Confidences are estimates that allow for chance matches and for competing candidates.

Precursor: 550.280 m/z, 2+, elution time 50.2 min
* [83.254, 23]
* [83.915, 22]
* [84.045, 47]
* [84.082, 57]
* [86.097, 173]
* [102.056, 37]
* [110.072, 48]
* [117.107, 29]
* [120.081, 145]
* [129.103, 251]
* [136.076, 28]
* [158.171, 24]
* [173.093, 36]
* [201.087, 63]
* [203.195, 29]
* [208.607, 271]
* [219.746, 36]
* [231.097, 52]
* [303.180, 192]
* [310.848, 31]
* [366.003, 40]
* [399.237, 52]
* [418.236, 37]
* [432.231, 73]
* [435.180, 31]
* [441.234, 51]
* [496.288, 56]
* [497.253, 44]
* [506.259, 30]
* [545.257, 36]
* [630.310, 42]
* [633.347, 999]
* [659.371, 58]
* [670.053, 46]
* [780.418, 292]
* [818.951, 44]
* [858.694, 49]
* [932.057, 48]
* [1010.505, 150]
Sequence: RELPHFTEA
Chance of being right: 99%
Formula: C49H74N14O15 | Matched intensity: 59% | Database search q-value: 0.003 | Protein's organism: Homo sapiens | Measured neutral mass: 1098.545 Da | Stretches of unproven order: R1-L3
Annotated peaks: 399.24 is b3; 496.29 is b4; 633.35 is b5; 780.42 is b6; 441.23 is b7²⁺; 1010.51 is b8; 201.09 is y2-H2O; 432.23 is b7-H2O²⁺; 231.10 is TE internal; 84.05 is imm(E-H2O); 86.10 is imm(L/I); 102.06 is imm(E); 110.07 is imm(H); 120.08 is imm(F)

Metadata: The sample was obtained from Homo sapiens. The peptides were not produced by a protease digestion step. Tandem mass spectra were obtained on Q Exactive HF.